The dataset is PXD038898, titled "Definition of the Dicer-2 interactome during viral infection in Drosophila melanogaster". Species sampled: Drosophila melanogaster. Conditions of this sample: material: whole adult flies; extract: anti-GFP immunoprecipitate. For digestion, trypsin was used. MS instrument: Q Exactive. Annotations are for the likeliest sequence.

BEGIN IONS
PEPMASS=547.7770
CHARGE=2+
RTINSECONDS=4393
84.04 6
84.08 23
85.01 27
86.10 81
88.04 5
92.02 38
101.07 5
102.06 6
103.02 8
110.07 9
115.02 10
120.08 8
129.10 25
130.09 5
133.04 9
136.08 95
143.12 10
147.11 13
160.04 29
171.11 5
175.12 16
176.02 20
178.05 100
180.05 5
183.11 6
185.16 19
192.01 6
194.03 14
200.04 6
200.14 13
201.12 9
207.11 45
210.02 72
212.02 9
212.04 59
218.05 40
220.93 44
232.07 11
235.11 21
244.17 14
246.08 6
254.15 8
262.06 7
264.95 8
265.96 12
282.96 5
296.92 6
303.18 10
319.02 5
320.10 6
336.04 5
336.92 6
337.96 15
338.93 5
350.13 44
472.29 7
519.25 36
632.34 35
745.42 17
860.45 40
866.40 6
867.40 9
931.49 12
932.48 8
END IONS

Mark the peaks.
175.12,y1 +R
303.18,y2 +Q
519.25,y4 +SE
632.34,y5 +L
745.42,y6 +L
860.45,y7 +D
235.11,b2 +YA
350.13,b3 +D
207.11,a2
84.04,E-H2O immonium
86.10,L/I immonium
88.04,D immonium
101.07,Q immonium
102.06,E immonium
136.08,Y immonium

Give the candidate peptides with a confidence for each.
YADLLSEQR
Estimated confidence: 99%